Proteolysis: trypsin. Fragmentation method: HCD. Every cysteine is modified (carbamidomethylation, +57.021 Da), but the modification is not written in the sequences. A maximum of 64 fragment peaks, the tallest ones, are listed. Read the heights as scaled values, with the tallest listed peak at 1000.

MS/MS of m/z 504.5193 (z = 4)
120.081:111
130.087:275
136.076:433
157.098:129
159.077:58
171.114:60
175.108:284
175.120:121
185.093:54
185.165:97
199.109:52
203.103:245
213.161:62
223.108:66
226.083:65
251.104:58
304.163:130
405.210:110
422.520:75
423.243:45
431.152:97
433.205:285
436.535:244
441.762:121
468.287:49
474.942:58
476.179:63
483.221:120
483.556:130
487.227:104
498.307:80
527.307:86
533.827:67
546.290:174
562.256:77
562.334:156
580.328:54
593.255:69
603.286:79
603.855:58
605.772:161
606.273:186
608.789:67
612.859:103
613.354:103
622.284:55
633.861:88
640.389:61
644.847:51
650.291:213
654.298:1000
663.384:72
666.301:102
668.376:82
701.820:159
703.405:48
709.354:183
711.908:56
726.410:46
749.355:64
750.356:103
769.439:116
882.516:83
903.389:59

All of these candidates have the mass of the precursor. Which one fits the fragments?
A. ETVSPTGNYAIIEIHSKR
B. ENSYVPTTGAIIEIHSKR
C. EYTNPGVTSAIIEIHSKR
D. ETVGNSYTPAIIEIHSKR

B (ENSYVPTTGAIIEIHSKR).

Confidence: firm
Peaks accounted for: 136.076 immonium Y | 175.120 y1 | 226.083 b2-H2O | 441.762 y7(2+) | 474.942 y13(3+) | 476.179 b4-H2O | 498.307 y8(2+) | 527.307 y4 | 533.827 y9(2+) | 562.334 y10(2+) | 593.255 b5 | 603.855 y11-H2O(2+) | 612.859 y11(2+) | 640.389 y5 | 663.384 y12(2+) | 703.405 y13-NH3(2+) | 711.908 y13(2+) | 769.439 y6 | 882.516 y7